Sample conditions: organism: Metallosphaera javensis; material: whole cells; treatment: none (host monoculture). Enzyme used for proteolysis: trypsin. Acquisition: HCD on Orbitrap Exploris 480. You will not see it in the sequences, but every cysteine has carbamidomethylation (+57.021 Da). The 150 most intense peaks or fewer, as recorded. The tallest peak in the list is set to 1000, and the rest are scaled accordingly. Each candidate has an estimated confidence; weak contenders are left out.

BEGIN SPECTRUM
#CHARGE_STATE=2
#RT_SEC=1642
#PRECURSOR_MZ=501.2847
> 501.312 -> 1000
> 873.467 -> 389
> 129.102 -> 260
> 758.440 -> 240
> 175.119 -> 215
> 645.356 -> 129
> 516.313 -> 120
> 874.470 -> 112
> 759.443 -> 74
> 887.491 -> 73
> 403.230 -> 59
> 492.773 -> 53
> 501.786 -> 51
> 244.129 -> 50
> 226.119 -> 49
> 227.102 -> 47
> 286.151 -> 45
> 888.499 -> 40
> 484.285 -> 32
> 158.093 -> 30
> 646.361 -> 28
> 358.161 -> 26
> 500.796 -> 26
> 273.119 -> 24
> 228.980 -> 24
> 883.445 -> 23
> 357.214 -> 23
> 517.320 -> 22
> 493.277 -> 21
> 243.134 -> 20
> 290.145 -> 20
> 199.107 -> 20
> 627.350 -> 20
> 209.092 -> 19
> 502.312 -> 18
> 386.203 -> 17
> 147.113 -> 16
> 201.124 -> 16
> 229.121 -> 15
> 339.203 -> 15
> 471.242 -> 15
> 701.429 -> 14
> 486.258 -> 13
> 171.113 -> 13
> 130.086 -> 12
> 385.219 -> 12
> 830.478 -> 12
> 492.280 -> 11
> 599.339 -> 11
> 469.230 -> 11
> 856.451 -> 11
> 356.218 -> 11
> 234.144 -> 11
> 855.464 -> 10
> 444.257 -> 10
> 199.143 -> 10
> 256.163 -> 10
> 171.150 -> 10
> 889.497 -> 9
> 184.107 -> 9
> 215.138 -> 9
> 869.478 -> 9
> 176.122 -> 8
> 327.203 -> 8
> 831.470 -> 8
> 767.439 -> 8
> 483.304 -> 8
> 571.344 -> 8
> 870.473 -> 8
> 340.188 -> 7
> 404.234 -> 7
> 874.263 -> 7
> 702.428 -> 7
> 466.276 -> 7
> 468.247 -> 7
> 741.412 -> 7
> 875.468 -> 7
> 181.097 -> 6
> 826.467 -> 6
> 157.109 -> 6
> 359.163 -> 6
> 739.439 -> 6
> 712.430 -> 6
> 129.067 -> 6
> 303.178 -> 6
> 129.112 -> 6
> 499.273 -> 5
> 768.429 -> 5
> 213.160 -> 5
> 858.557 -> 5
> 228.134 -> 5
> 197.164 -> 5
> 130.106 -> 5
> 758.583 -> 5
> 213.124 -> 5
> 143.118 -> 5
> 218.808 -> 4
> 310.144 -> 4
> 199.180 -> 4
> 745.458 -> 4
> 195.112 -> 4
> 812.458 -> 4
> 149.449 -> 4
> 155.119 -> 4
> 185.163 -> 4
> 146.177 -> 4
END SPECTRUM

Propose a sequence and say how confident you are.
KDLEIIDR - 99%

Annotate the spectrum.
* 175.12 = y1
* 290.15 = y2
* 403.23 = y3
* 516.31 = y4
* 645.36 = y5
* 758.44 = y6
* 873.47 = y7
* 244.13 = b2
* 357.21 = b3
* 486.26 = b4
* 599.34 = b5
* 712.43 = b6
* 157.11 = y1-18
* 158.09 = y1-17
* 273.12 = y2-17
* 385.22 = y3-18
* 386.20 = y3-17
* 627.35 = y5-18
* 741.41 = y6-17
* 855.46 = y7-18
* 226.12 = b2-18
* 227.10 = b2-17
* 339.20 = b3-18
* 340.19 = b3-17
* 468.25 = b4-18
* 469.23 = b4-17
* 571.34 = a5
* 492.28 = precursor-18^2
* 492.77 = precursor-17^2
* 201.12 = int DL-28
* 215.14 = int LE-28
* 229.12 = int DL
* 243.13 = int LE
* 356.22 = int LEI
* 358.16 = int DLE
* 471.24 = int DLEI
* 129.11 = R immonium
* 176.12 = y1 13C
* 359.16 = int DLE 13C
* 404.23 = y3 13C
* 493.28 = precursor-17^2 13C
* 517.32 = y4 13C
* 646.36 = y5 13C
* 759.44 = y6 13C
* 874.47 = y7 13C
* 875.47 = y7 13C2

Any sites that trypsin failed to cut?
Missed cleavages: 1; C-terminal to K1.